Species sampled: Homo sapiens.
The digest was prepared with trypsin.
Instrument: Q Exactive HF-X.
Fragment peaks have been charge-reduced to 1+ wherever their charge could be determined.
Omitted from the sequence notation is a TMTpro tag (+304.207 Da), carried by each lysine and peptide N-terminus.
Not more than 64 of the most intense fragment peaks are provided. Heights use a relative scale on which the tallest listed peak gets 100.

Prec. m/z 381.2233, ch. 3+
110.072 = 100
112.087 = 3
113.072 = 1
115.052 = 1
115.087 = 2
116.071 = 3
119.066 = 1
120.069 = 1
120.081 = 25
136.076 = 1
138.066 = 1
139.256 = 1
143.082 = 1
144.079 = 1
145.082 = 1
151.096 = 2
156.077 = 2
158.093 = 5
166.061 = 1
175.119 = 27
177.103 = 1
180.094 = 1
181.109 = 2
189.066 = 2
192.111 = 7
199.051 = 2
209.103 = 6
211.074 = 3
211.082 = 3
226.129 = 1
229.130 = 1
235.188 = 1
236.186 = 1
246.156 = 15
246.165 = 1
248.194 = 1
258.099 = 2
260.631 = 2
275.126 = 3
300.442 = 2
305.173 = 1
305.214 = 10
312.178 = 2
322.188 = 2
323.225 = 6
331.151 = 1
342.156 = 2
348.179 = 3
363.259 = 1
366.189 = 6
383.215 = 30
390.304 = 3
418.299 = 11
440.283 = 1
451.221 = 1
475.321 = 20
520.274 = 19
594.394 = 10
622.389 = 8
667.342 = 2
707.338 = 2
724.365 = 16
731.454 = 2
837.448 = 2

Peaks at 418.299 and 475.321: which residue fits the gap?
Observed difference: 57.022. Matching residue: glycine (G). Residue mass: 57.021.

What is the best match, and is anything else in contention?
{"LGFHHAR": 0.99}

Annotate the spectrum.
110.072 imm(H), 112.087 imm(R-17), 120.081 imm(F), 158.093 y1-17, 175.119 y1, 181.109 internal-HA-28, 192.111 y3^2, 209.103 internal-HA, 229.130 y2-17, 246.156 y2, 275.126 internal-HH, 305.214 whole tag, 342.156 internal-GFH, 366.189 y3-17, 383.215 y3, 390.304 a1, 418.299 b1, 475.321 b2, 520.274 y4, 594.394 a3, 622.389 b3, 667.342 y5, 707.338 y6-17, 724.365 y6

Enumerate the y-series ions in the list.
y1, y2, y3, y4, y5 and y6.

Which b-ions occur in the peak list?
b1, b2 and b3.